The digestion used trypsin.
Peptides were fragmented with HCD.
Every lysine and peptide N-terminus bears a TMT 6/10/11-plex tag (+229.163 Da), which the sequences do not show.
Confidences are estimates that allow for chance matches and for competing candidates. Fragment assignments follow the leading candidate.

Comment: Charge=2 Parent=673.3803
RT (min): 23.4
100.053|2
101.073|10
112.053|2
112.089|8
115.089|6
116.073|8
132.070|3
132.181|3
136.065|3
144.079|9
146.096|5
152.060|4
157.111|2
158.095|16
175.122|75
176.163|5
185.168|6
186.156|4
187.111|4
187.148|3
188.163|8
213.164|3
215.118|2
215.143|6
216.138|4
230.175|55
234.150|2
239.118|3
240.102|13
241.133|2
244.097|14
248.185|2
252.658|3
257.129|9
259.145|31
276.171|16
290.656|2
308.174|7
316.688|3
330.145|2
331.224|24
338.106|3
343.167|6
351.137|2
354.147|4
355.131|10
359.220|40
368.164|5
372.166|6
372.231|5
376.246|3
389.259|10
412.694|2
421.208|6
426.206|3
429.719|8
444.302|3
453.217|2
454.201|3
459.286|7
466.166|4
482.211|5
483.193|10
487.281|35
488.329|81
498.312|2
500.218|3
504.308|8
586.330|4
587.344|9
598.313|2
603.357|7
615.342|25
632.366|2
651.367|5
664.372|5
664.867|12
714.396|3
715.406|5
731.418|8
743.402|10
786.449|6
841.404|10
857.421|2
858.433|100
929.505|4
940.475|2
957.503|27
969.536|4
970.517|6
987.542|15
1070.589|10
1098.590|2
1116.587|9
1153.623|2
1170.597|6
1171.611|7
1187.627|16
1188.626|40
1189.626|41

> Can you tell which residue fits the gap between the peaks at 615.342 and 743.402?
The separation is 128.060, consistent with glutamine (Q) at residue mass 128.059.

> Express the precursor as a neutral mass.
Computed: 1344.746 Da. Method: (m/z − 1.00728) × 2.

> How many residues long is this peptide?
It contains 9 residues.

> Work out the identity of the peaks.
175.122 is y1 +R; 276.171 is y2 +T; 389.259 is y3 +I; 488.329 is y4 +V; 603.357 is y5 +D; 731.418 is y6 +Q; 987.542 is y8 +QQ; 359.220 is b1 +E; 487.281 is b2 +Q; 615.342 is b3 +Q; 743.402 is b4 +Q; 858.433 is b5 +D; 957.503 is b6 +V; 1070.589 is b7 +I; 157.111 is y1-H2O; 158.095 is y1-NH3; 259.145 is y2-NH3; 372.231 is y3-NH3; 586.330 is y5-NH3; 714.396 is y6-NH3; 969.536 is y8-H2O; 970.517 is y8-NH3; 598.313 is b3-NH3; 841.404 is b5-NH3; 940.475 is b6-NH3; 1153.623 is b8-H2O; 331.224 is a1; 459.286 is a2; 587.344 is a3; 715.406 is a4; 929.505 is a6; 664.372 is prec-H2O^2; 664.867 is prec-NH3^2; 185.168 is int. VI-CO; 187.148 is int. IT-CO; 213.164 is int. VI; 215.143 is int. IT; 244.097 is int. QD; 257.129 is int. QQ; 343.167 is int. QDV; 500.218 is int. QQQD; 101.073 is imm(Q); 112.089 is imm(R-NH3); 230.175 is tag ion

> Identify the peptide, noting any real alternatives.
EQQQDVITR (90%)